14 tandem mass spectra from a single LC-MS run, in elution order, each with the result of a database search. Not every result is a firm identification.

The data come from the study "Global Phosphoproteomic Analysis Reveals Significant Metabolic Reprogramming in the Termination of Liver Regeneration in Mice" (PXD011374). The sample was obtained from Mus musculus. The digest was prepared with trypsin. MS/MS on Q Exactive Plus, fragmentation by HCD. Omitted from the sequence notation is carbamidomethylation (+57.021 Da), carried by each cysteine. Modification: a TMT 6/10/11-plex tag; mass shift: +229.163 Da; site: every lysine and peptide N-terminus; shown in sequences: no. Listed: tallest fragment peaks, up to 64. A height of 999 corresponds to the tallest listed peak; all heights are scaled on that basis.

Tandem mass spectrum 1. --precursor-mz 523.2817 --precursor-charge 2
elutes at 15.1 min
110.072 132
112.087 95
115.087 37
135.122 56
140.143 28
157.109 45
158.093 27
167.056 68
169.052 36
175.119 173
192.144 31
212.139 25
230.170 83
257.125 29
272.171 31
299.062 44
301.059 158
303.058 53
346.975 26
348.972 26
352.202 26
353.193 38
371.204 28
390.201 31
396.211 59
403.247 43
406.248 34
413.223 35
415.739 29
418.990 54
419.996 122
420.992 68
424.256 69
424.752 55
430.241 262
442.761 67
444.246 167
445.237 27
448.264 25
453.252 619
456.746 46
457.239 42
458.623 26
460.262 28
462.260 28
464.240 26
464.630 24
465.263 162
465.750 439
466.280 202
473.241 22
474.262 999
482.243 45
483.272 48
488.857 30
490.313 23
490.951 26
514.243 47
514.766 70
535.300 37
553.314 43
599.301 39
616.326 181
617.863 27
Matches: unassigned
Precursor neutral mass: 1044.549 Da

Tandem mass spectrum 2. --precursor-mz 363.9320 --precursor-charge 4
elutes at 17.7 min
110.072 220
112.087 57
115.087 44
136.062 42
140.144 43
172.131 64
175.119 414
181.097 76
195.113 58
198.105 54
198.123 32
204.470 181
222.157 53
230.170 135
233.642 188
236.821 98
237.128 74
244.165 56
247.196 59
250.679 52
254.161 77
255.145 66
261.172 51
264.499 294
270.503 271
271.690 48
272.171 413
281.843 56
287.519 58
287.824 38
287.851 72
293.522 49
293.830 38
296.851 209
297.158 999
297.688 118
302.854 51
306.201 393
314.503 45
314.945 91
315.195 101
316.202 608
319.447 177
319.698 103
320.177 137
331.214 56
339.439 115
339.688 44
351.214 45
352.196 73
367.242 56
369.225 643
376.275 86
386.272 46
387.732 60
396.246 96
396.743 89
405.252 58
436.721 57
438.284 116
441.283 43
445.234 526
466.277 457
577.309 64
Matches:
1. RRS[+79.9663]PT[+79.9663]PPPR (prob. 90%)
Elemental formula: C53[13C]4H100N19[15N]O20P2
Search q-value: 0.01
Taxon: Mus musculus
Precursor neutral mass: 1451.699 Da
Fragment ions: y3+ 369.225, b5-H3PO4++ 445.234, y4+ 466.277, y1+ 175.119, y2+ 272.171, b3-H3PO4++ 306.201, y4++ 233.642, tag ion 230.170, prec-H3PO4++++ 339.439, y2-H2O+ 254.161, b3+++ 237.128, y3-NH3+ 352.196, y2-NH3+ 255.145, immonium R-NH3 112.087, b2++ 271.690, b1+ 386.272, y3-H2O+ 351.214, prec-H3PO4++++ M+1 339.688

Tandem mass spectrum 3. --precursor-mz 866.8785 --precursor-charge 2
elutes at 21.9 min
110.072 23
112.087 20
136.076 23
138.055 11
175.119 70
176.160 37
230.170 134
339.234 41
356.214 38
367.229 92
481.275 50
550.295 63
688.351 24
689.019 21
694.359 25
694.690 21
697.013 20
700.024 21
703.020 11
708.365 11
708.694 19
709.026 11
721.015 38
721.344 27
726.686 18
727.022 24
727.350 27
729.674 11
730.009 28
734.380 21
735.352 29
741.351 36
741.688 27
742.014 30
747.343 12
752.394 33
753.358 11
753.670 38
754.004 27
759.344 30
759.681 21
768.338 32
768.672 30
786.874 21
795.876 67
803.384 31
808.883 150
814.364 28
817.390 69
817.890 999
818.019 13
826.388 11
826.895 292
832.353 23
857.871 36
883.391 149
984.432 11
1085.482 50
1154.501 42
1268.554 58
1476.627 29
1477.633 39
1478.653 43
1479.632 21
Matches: not identified
Precursor neutral mass: 1731.742 Da

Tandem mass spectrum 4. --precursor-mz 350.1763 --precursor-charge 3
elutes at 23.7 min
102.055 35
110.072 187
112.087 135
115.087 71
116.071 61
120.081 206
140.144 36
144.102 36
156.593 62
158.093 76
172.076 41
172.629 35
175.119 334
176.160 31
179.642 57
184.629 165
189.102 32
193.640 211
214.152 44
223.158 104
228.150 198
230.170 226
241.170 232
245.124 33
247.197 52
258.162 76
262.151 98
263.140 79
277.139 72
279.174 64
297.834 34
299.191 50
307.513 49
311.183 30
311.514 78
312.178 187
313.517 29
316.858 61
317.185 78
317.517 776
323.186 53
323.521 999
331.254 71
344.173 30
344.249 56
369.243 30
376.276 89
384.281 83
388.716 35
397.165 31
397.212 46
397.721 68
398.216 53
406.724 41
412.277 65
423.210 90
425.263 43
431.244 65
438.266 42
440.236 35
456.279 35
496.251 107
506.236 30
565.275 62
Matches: unassigned
Precursor neutral mass: 1047.507 Da

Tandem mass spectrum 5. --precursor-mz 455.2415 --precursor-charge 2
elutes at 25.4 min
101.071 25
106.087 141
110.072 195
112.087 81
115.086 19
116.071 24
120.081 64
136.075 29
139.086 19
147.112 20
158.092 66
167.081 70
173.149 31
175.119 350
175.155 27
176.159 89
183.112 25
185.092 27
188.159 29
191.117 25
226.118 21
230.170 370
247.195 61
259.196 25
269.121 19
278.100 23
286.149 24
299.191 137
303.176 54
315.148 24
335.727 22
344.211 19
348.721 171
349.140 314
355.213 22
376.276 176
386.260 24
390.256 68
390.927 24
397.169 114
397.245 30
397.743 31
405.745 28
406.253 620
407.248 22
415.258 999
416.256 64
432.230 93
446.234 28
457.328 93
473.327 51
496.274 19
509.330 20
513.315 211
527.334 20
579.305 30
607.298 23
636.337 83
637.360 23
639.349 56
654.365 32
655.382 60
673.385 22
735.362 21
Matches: unknown
Precursor neutral mass: 908.468 Da

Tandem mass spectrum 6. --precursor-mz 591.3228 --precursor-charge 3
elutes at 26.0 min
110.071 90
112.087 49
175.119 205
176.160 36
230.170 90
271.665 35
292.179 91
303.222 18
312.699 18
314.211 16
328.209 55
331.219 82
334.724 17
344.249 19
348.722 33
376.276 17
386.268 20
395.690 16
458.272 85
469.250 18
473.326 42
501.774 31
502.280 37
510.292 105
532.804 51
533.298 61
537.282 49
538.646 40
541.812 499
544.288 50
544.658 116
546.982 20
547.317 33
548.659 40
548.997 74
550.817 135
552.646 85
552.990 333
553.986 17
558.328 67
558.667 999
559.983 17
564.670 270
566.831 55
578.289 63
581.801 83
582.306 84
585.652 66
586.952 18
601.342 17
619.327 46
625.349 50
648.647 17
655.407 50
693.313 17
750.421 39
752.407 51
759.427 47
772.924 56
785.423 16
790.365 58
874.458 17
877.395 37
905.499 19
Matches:
1. RSS[+79.9663]LPPNSPRPVR (prob. 55%)
2. RS[+79.9663]SLPPNSPRPVR (prob. 10%)
Positional isomers that this scan does not fully resolve.
Precursor neutral mass: 1770.947 Da
Fragment ions, assuming the first: prec-H3PO4+++ 558.667, y1+ 175.119, y9++ 510.292, tag ion 230.170, y10-NH3++ 558.328, prec-NH3+++ 585.652, y10++ 566.831, b4-H3PO4++ 328.209, b4-H3PO4+ 655.407, immonium R-NH3 112.087, y9-NH3++ M+1 502.280, b3-H3PO4++ 271.665, y9-NH3++ 501.774, b1+ 386.268, y8-NH3+ 905.499, y5++ 312.699, y11-H3PO4++ 601.342

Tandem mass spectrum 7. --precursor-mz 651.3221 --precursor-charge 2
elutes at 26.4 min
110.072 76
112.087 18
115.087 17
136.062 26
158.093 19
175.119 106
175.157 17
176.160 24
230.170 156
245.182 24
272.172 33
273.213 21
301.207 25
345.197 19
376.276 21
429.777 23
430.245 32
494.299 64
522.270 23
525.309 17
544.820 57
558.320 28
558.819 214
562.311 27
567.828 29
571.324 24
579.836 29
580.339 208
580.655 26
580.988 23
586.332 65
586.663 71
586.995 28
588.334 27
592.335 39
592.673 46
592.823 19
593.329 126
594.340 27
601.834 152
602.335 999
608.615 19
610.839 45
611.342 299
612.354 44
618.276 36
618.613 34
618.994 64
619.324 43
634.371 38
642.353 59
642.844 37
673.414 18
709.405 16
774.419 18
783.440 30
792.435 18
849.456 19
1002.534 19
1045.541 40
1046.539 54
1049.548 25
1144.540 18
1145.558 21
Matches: unassigned
Precursor neutral mass: 1300.630 Da

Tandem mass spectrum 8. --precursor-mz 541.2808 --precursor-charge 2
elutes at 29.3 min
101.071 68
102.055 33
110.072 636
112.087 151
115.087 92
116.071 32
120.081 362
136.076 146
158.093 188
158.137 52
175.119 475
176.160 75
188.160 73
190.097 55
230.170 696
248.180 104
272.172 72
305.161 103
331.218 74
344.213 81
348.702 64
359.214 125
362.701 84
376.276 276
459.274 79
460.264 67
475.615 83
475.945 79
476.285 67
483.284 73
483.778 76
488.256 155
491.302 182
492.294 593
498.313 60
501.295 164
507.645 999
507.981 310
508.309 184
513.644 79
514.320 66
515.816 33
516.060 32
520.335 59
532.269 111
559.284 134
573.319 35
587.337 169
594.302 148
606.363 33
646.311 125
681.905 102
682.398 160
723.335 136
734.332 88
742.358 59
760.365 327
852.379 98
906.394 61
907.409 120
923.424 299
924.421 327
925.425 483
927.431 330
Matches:
1. EEASNFR (prob. 70%)
Precursor neutral mass: 1080.547 Da
Fragment ions: tag ion 230.170, y1+ 175.119, immonium F 120.081, b5+ 760.365, y1-NH3+ 158.093, b2+ 488.256, immonium R-NH3 112.087, y5+ 594.302, y6+ 723.335, b3+ 559.284, b1+ 359.214, prec-H2O++ 532.269, y2-NH3+ 305.161, a1+ 331.218, a2+ 460.264, b5-H2O+ 742.358, immonium E 102.055

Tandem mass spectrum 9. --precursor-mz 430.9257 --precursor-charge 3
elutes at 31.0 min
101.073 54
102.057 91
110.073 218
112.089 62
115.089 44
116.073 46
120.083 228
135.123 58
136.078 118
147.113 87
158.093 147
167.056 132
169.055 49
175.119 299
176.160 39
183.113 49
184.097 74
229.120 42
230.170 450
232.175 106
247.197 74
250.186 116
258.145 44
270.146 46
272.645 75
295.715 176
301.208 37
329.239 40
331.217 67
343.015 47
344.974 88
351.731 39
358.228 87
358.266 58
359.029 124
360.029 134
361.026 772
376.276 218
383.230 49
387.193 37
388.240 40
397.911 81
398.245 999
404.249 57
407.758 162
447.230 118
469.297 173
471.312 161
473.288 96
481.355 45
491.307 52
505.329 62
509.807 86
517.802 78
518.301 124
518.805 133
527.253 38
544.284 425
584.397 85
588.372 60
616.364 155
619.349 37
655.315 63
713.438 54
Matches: no confident match
Precursor neutral mass: 1289.755 Da

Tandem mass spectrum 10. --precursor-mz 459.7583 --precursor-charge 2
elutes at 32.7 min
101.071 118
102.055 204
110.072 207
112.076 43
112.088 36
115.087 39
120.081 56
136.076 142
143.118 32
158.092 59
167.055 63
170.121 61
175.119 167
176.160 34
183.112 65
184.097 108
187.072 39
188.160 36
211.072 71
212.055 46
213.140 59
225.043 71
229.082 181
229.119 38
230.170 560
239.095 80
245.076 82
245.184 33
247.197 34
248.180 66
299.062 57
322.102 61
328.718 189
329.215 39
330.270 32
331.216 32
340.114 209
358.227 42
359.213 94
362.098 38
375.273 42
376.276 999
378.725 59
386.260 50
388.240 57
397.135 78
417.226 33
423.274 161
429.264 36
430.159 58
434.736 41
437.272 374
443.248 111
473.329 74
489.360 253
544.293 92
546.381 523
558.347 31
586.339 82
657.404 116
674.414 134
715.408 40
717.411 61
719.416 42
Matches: not identified
Precursor neutral mass: 917.502 Da

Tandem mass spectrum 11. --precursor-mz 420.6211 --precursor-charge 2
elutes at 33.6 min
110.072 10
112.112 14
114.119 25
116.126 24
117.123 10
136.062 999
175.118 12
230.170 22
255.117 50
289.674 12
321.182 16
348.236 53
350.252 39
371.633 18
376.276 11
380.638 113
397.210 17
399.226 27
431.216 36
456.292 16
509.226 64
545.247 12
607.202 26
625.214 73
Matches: no reliable match
Precursor neutral mass: 839.228 Da

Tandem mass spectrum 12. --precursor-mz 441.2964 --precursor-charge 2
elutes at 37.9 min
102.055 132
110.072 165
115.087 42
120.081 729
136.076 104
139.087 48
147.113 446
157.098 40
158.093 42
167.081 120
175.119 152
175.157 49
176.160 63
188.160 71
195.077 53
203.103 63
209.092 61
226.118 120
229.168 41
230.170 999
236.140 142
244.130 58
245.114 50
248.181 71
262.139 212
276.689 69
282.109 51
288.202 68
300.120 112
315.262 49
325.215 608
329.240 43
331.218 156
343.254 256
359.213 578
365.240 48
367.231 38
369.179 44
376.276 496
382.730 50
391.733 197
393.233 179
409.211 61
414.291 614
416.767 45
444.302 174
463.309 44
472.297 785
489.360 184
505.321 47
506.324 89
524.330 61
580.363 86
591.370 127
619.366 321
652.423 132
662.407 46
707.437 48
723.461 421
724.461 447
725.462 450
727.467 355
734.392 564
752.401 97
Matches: none found
Precursor neutral mass: 880.578 Da

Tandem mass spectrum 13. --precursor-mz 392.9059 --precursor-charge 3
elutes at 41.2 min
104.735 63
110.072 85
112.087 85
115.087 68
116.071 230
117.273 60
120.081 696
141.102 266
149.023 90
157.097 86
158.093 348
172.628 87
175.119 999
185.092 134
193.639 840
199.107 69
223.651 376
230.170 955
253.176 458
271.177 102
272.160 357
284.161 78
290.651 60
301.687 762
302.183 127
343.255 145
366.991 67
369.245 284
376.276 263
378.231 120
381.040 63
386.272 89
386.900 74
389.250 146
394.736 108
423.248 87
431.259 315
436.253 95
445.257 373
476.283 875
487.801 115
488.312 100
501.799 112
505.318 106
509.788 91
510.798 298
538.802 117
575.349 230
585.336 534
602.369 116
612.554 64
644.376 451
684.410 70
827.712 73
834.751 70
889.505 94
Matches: unidentified
Precursor neutral mass: 1175.696 Da

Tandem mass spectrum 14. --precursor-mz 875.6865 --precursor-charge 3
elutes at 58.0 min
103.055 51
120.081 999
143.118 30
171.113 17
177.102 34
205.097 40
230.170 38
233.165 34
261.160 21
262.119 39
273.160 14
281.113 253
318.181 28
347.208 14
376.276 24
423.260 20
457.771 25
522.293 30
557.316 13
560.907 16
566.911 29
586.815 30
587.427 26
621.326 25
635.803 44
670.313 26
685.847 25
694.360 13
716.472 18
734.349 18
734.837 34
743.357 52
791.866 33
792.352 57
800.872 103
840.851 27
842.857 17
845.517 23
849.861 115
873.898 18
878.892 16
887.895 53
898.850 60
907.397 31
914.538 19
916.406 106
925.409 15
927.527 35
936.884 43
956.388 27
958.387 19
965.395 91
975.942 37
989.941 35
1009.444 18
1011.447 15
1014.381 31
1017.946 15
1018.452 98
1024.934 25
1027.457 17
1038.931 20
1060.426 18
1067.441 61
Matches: unassigned
Precursor neutral mass: 2624.038 Da